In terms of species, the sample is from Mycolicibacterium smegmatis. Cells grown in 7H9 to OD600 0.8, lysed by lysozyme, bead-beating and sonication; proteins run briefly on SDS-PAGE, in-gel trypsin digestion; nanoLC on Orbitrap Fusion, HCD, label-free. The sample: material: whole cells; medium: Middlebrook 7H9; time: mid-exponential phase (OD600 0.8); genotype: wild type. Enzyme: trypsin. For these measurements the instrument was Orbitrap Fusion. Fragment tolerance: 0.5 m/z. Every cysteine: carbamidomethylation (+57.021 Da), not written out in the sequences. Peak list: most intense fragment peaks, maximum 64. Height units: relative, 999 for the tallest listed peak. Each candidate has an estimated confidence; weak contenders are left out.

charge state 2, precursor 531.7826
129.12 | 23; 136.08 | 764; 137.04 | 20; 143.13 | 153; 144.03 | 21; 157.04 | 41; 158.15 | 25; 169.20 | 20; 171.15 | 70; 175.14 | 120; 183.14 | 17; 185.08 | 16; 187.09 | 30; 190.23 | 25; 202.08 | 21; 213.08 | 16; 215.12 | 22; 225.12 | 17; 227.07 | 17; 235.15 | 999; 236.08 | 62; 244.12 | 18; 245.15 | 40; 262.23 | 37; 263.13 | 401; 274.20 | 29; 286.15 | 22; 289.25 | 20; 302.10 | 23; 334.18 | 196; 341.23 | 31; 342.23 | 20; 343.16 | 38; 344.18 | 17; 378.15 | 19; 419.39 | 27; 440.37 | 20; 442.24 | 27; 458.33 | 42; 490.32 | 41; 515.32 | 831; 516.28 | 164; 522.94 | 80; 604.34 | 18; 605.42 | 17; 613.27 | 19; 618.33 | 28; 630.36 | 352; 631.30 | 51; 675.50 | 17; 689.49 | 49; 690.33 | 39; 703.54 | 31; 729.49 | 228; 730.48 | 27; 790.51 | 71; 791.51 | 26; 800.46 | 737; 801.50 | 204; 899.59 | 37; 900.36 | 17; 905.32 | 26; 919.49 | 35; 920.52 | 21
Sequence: YVAVDGPVSR
Assignment confidence: 0.99
Modifications: none
Molecular formula: C47H75N13O15
Monoisotopic mass: 1061.5506 Da
Source protein: Pyridoxamine 5'-phosphate oxidase-related, FMN-binding protein (MSMEI_5565, I7FL29)
Order not shown by the fragments: P7-V8
Matched peaks:
129.12 | 23 [unassigned]; 136.08 | 764 [unassigned]; 137.04 | 20 [unassigned]; 143.13 | 153 [unassigned]; 144.03 | 21 [unassigned]; 157.04 | 41 [unassigned]; 158.15 | 25 [unassigned]; 169.20 | 20 [unassigned]; 171.15 | 70 [unassigned]; 175.14 | 120 [y1]; 183.14 | 17 [unassigned]; 185.08 | 16 [unassigned]; 187.09 | 30 [unassigned]; 190.23 | 25 [unassigned]; 202.08 | 21 [unassigned]; 213.08 | 16 [unassigned]; 215.12 | 22 [unassigned]; 225.12 | 17 [unassigned]; 227.07 | 17 [unassigned]; 235.15 | 999 [a2]; 236.08 | 62 [unassigned]; 244.12 | 18 [unassigned]; 245.15 | 40 [unassigned]; 262.23 | 37 [y2]; 263.13 | 401 [b2]; 274.20 | 29 [unassigned]; 286.15 | 22 [unassigned]; 289.25 | 20 [unassigned]; 302.10 | 23 [unassigned]; 334.18 | 196 [b3]; 341.23 | 31 [unassigned]; 342.23 | 20 [unassigned]; 343.16 | 38 [y3-18]; 344.18 | 17 [unassigned]; 378.15 | 19 [unassigned]; 419.39 | 27 [unassigned]; 440.37 | 20 [unassigned]; 442.24 | 27 [unassigned]; 458.33 | 42 [y4]; 490.32 | 41 [unassigned]; 515.32 | 831 [y5]; 516.28 | 164 [y5+i]; 522.94 | 80 [prec-18^2]; 604.34 | 18 [unassigned]; 605.42 | 17 [unassigned]; 613.27 | 19 [unassigned]; 618.33 | 28 [unassigned]; 630.36 | 352 [y6]; 631.30 | 51 [y6+i]; 675.50 | 17 [unassigned]; 689.49 | 49 [unassigned]; 690.33 | 39 [unassigned]; 703.54 | 31 [unassigned]; 729.49 | 228 [y7]; 730.48 | 27 [y7+i]; 790.51 | 71 [unassigned]; 791.51 | 26 [unassigned]; 800.46 | 737 [y8]; 801.50 | 204 [unassigned]; 899.59 | 37 [y9]; 900.36 | 17 [unassigned]; 905.32 | 26 [unassigned]; 919.49 | 35 [unassigned]; 920.52 | 21 [unassigned]